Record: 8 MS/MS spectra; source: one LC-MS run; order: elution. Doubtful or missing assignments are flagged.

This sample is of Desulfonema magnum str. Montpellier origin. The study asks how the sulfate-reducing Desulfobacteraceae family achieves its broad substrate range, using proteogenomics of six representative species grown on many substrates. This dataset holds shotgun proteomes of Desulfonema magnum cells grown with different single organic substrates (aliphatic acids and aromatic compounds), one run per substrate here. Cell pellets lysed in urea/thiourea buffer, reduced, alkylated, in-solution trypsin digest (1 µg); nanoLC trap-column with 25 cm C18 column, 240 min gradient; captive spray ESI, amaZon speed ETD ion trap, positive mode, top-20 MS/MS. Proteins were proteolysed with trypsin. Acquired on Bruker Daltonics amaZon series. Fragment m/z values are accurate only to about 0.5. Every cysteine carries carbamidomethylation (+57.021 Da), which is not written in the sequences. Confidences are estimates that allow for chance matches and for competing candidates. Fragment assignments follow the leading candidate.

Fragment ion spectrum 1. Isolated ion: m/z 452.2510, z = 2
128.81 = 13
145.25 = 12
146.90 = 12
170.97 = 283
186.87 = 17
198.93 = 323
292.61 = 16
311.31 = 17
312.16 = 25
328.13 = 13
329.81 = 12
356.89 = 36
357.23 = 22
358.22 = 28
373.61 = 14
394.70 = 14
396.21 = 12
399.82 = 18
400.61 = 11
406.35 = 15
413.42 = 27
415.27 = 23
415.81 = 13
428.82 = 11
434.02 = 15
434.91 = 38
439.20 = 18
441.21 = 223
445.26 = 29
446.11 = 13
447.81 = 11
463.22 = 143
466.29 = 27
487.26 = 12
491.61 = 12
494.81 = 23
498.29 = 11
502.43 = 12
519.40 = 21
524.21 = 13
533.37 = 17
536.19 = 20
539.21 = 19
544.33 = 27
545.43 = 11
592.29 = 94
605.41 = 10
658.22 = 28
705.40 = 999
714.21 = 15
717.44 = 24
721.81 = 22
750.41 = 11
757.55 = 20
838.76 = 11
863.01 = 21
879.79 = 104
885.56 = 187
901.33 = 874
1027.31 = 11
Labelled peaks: 705.40: y(7), 198.93: b(2), 170.97: a(2), 441.21: b(4), 463.22: y(5), 592.29: y(6), 445.26: y(5)-H2O, 312.16: b(3)
Putative peptide: VVIEGSATK
Estimated confidence: favoured, 75%
Could also be: none of these [outside chance, 25%]

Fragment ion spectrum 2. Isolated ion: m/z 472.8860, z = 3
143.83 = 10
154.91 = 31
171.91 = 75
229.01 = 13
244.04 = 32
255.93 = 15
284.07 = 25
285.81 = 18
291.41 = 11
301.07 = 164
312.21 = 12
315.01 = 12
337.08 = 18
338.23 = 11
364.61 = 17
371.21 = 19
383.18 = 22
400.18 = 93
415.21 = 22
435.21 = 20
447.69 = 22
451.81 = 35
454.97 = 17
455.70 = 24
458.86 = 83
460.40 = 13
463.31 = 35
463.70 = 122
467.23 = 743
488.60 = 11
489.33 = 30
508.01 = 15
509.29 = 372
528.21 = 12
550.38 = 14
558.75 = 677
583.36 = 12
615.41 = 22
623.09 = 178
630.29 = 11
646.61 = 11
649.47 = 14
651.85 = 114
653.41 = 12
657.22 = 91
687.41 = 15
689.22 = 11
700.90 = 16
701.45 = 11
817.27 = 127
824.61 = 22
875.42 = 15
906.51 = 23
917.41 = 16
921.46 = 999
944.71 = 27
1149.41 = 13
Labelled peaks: 467.23: prec-H2O 3+, 558.75: y(9) 2+, 509.29: y(8) 2+, 623.09: y(10) 2+, 301.07: b(3), 817.27: y(6), 651.85: y(11) 2+, 400.18: b(4), 458.86: y(7) 2+, 171.91: b(2), 154.91: b(2)-NH3, 284.07: y(2), 383.18: b(4)-NH3
Putative peptide: NGEVTVPECFHK
Estimated confidence: secure, 99%
Could also be: n/a
Modifications: only the fixed ones
Bonds covered: 7 of 11
Species: Desulfonema magnum

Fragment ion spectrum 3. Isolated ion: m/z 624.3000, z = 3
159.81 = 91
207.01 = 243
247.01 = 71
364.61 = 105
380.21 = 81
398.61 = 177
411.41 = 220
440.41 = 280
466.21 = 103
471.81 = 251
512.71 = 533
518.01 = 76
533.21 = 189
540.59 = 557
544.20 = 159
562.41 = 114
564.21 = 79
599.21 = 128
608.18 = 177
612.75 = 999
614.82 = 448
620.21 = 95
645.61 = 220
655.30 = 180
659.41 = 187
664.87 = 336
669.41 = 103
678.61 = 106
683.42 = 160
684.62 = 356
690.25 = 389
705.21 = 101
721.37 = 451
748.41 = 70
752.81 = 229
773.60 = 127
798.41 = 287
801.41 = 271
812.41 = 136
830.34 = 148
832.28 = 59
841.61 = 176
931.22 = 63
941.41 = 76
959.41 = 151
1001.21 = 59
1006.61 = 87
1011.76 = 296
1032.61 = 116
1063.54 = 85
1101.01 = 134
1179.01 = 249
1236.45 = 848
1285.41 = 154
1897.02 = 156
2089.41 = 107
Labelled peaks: no ion series assigned
Putative peptide: none found

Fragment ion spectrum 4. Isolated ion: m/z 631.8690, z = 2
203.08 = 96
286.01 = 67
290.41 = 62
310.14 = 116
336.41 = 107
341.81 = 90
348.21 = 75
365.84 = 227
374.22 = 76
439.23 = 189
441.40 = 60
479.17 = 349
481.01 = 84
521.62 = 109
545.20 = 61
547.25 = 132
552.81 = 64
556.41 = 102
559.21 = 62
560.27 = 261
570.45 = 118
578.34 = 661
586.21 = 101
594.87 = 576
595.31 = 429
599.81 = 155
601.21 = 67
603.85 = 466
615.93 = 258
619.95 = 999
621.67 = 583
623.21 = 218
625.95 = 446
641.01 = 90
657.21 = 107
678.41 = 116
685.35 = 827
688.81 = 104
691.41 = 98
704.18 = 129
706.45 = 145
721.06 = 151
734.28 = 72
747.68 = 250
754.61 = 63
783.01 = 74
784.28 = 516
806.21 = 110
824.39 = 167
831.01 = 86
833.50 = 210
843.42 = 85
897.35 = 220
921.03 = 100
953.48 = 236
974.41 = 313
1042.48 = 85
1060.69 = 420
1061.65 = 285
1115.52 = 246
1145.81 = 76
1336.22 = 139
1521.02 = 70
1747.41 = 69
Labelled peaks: no ion series assigned
Putative peptide: no reliable match

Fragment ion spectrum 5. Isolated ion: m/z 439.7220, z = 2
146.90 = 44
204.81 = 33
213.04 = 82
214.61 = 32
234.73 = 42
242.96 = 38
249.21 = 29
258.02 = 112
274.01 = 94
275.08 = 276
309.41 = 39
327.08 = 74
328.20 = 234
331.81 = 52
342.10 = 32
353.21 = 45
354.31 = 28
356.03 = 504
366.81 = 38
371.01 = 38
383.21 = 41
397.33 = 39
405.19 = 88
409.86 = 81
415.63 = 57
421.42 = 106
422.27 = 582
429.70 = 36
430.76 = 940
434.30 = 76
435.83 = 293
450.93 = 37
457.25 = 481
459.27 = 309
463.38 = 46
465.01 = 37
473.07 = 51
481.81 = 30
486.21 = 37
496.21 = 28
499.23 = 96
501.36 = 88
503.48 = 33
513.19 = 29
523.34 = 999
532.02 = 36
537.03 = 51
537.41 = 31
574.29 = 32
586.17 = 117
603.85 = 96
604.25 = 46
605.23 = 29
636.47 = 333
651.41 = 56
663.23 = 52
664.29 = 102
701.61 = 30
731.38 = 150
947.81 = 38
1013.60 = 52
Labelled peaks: 523.34: y(4), 430.76: prec-H2O 2+, 422.27: y(3), 356.03: b(3), 457.25: b(4), 636.47: y(5), 275.08: y(2), 328.20: a(3), 586.17: b(5)-H2O, 405.19: y(3)-NH3, 604.25: b(5), 242.96: b(2)
Putative peptide: [Gln->pyro-Glu]-QMITFQK
Estimated confidence: probable, 85%
Could also be: none of these [outside chance, 15%]
Modifications: cyclisation to pyroglutamate on the N-terminus
Bonds covered: 4 of 6
Species: Desulfonema magnum

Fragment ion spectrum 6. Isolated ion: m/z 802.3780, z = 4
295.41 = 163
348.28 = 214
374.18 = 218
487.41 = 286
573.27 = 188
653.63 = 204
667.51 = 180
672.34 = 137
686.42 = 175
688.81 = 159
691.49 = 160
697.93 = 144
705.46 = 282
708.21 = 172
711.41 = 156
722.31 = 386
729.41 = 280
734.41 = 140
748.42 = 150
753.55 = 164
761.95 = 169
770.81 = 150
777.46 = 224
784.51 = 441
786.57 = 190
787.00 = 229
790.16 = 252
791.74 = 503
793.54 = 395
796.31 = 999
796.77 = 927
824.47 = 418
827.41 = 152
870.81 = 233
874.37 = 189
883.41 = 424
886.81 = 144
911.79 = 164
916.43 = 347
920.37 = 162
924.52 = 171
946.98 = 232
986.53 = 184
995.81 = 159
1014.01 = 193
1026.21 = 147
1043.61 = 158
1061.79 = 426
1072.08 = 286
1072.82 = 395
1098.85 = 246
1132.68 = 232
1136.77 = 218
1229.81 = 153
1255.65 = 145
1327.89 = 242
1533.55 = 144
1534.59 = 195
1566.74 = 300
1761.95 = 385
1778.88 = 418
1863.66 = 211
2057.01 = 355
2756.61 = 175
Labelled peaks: no ion series assigned
Putative peptide: unassigned

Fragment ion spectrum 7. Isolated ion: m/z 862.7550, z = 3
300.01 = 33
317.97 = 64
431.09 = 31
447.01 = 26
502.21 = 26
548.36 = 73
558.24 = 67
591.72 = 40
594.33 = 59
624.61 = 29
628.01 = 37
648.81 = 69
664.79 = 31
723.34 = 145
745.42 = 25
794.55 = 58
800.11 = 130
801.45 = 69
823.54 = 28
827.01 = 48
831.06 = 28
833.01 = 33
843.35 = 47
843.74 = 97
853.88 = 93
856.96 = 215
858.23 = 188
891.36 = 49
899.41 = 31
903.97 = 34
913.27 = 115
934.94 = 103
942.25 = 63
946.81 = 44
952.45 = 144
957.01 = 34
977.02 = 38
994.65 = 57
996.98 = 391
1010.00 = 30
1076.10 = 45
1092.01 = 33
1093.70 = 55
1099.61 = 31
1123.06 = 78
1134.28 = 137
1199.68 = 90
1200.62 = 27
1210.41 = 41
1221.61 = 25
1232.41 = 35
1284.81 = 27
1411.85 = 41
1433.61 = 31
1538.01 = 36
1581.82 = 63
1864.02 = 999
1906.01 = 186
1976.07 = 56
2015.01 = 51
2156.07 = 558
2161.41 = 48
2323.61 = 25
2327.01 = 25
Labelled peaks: 1864.02: y(16), 2156.07: y(18), 996.98: y(17) 2+, 856.96: prec-H2O 3+, 723.34: b(6), 800.11: y(20) 3+, 1199.68: y(20) 2+, 594.33: b(5), 1976.07: y(17)-NH3, 431.09: b(4), 2327.01: b(20)
Putative peptide: STELYEPDAWVNPERDDPLVLK
Estimated confidence: probable, 85%
Could also be: none of these [outside chance, 15%]
Modifications: none
Bonds covered: 5 of 21
Species: Desulfonema magnum

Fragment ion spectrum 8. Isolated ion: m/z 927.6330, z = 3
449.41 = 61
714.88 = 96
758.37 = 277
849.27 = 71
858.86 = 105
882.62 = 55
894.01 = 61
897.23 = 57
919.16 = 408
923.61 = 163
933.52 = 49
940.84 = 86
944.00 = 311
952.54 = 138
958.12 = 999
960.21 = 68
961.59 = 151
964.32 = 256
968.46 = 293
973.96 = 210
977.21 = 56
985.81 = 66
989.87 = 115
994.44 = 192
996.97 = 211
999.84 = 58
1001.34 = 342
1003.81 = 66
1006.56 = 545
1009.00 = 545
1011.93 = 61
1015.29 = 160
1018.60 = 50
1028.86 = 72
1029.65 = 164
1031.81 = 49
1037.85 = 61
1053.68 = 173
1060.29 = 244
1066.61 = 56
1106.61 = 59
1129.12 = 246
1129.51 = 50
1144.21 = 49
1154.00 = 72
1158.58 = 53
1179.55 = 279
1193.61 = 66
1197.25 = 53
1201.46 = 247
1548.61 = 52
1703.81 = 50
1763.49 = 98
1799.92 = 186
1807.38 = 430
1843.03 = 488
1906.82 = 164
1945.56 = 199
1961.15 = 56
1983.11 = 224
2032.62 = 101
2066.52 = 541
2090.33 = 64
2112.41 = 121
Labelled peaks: no ion series assigned
Putative peptide: unassigned